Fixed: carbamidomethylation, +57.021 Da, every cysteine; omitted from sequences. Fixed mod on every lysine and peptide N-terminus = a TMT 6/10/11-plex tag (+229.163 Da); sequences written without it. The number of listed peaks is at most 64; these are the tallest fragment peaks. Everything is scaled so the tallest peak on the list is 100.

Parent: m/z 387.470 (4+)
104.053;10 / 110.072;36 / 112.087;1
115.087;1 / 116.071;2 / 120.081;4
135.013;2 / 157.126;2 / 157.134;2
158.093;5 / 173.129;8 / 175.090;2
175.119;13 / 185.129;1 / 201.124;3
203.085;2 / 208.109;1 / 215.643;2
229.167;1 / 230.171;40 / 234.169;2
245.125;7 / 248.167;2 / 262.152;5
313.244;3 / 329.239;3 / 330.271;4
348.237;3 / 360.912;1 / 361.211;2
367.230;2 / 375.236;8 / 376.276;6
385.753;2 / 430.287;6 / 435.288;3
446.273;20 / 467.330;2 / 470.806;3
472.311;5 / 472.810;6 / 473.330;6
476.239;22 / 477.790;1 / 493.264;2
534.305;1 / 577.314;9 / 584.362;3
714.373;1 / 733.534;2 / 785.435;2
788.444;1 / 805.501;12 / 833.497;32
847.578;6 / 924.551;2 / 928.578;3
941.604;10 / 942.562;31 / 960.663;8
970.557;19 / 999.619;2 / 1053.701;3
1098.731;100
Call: MDKHMAISR (prob. 99%)
Chemical formula: C60[13C]8H117N17[15N]2O17S2; Explained intensity: 54%; Cleavages seen: 8 of 8; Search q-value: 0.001; Protein's organism: Homo sapiens; Measured neutral mass: 1545.851 Da; Residues whose order the peaks leave open: none
Assignments: 104.053 Imm-M, 110.072 Imm-H, 112.087 Imm-R-NH3, 158.093 y1-NH3, 175.119 y1, 230.171 whole tag, 245.125 y2-NH3, 262.152 y2, 361.211 b1, 375.236 y3, 446.273 y4, 476.239 b2, 577.314 y5, 714.373 y6, 805.501 a3, 833.497 b3, 942.562 a4, 970.557 b4

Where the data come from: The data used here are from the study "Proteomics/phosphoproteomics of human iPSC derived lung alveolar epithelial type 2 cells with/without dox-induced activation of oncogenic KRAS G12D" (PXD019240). The sample material stems from Homo sapiens. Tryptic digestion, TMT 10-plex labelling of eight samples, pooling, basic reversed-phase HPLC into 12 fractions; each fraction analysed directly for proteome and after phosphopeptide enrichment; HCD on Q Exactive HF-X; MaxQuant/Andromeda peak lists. Sample conditions: strain: iPSC line with NKX2-1 GFP and SFTPC tdTomato reporters; material: iPSC-derived alveolar epithelial type 2 cells; genotype: doxycycline-inducible KRAS G12D in AAVS1; extract: whole proteome; tmt mix: doxycycline vs vehicle. Proteins were cut into peptides with trypsin. Recorded on Q Exactive HF-X. Multiply charged fragments may be listed at their singly charged m/z, since the data were charge-deconvoluted.